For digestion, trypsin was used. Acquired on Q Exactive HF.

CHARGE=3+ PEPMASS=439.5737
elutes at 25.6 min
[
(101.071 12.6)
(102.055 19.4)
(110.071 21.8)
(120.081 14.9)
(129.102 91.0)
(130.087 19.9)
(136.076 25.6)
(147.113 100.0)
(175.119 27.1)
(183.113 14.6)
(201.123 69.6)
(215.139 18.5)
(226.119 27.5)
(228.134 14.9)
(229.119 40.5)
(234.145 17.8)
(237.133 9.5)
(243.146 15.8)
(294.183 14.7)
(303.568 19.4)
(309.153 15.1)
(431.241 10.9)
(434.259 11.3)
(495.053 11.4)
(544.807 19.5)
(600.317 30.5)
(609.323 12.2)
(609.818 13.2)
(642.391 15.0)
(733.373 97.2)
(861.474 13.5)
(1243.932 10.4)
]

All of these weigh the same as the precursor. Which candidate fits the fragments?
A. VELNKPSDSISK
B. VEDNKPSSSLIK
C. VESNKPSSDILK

The answer is A, VELNKPSDSISK.

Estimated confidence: secure, 99%
Marked peaks: 102.055 imm E | 129.102 y1-H2O | 130.087 y1-NH3 | 147.113 y1 | 201.123 a2 | 228.134 internal LN | 229.119 b2 | 234.145 y2 | 243.146 internal NK | 431.241 y8++ | 434.259 y4 | 544.807 y10++ | 600.317 y11-H2O++ | 609.323 y11++ | 733.373 y7 | 861.474 y8